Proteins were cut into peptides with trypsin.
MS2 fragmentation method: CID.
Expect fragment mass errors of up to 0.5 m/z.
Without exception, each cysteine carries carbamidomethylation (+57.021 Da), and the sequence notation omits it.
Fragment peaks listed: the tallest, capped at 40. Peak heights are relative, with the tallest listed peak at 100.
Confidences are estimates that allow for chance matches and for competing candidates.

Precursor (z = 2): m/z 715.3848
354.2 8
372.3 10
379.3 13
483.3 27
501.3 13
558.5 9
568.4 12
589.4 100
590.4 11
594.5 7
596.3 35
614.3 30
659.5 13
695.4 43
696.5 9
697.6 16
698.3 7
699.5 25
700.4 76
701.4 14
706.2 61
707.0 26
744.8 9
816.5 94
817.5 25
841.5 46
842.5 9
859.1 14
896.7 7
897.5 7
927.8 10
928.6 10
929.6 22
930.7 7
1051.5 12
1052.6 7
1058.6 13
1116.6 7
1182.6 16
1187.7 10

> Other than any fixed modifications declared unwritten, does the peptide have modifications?
Modifications to report: none.

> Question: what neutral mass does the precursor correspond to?
Applying (m/z − 1.00728) × 2 yields 1428.755 Da.

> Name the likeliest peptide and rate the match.
#1 ELEEIVQPIMTK (99%)

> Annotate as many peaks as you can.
{"b3-18": 354.2, "b3": 372.3, "y3": 379.3, "b4-18": 483.3, "b4": 501.3, "y5": 589.4, "y5 M+1": 590.4, "y10(2+)": 594.5, "b5-18": 596.3, "b5": 614.3, "b6-18": 695.4, "b6-18 M+1": 696.5, "y6-18": 699.5, "y6-17": 700.4, "y6-17 M+1": 701.4, "precursor-18(2+)": 706.2, "y7": 816.5, "y7 M+1": 817.5, "b7": 841.5, "b7 M+1": 842.5, "y8": 929.6, "y8 M+1": 930.7, "b9": 1051.5, "b9 M+1": 1052.6, "y9": 1058.6, "b10": 1182.6, "y10": 1187.7}

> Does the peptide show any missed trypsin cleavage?
There are none.

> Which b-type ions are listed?
b3, b4, b5, b7, b9 and b10.

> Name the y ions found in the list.
y3, y5, y7, y8, y9 and y10.